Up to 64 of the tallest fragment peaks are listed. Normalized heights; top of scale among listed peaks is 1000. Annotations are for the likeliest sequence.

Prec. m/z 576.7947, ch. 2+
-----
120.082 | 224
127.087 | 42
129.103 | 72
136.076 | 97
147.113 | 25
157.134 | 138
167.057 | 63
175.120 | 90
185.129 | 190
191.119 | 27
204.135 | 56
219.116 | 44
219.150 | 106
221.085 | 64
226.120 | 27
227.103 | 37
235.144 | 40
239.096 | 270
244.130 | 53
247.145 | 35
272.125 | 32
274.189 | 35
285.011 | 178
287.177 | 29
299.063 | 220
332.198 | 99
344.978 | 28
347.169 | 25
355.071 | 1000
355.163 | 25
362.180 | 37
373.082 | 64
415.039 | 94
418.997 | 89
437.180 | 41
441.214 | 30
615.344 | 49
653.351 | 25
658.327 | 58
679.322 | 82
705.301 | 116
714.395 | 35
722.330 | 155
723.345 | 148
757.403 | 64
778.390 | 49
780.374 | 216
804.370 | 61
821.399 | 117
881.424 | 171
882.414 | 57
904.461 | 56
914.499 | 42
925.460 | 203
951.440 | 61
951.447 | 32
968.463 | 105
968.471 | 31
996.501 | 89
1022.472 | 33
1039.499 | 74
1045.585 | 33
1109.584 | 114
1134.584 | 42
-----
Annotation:
  175.120 y1
  437.180 y3
  722.330 y5
  821.399 y6
  968.463 y7
  1039.499 y8
  185.129 b2
  332.198 b3
  658.327 y5-CH4SO
  705.301 y5-NH3
  757.403 y6-CH4SO
  804.370 y6-NH3
  904.461 y7-CH4SO
  951.440 y7-NH3
  1022.472 y8-NH3
  157.134 a2
  120.082 imm(F)
What it could be:
#1 IAFVNK[+43.0058]M[+15.9949]DR (0.75)
#2 LAFVNK[+43.0058]M[+15.9949]DR (0.15)
I/L variants: identical fragment masses.
Precursor neutral mass: 1151.575 Da

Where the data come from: Sample: Enterobacter cloacae. The study tests whether the membrane-permeabilizing enhancer NV716 lets oxadiazolone (OX) and cyclipostin/cyclophostin (CyC) inhibitors act on Enterobacter cloacae. It identifies their protein targets by click-chemistry activity-based protein profiling. Cultures were treated with alkyne probes iBPyneOX or CyC32yne plus NV716, or DMSO plus NV716 as the control. Biotin-clicked proteins were enriched on streptavidin and compared by label-free quantification. Sample conditions: strain: ATCC 23355; material: cell lysate; extract: streptavidin enrichment of click-labelled proteins. The sample was digested using trypsin. Acquisition instrument: Q Exactive Plus. Processing: isotope clusters collapsed and converted to charge 1; other peaks left as measured.